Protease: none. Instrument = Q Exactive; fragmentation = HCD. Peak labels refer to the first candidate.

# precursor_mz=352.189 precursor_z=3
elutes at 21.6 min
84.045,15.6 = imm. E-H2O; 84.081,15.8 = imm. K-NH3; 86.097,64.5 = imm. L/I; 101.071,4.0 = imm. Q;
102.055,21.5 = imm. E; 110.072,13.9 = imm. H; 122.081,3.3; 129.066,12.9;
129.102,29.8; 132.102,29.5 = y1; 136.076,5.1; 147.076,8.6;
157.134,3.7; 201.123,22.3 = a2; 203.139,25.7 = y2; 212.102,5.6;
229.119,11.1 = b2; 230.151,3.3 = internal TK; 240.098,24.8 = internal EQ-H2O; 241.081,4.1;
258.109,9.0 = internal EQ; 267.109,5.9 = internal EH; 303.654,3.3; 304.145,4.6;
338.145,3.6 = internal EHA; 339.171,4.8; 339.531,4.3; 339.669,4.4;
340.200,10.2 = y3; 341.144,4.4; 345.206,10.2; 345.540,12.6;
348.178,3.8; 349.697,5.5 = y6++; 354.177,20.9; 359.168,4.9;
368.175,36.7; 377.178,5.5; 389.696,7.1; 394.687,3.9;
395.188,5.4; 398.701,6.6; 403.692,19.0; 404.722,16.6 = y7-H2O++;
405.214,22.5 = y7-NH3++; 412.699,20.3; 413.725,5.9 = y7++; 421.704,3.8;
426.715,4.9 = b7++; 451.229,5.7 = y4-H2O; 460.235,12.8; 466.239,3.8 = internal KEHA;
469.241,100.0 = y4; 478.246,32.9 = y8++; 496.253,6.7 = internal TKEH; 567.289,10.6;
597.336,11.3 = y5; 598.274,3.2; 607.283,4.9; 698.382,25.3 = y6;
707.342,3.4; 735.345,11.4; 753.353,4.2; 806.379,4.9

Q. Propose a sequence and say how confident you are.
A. VEQTKEHAL
Confidence in the match: almost certain, 99%
Other candidates: -

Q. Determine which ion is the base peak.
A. m/z 469.241 is due to y4, that is, the last 4 residues (EHAL), charge 1+.

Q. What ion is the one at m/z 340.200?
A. What appears at m/z 340.200 is y3, namely the last 3 residues (HAL), charge 1+.

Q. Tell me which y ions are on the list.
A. y1, y2, y3, y4, y5, y6, y7 and y8.

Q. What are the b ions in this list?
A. b2 and b7.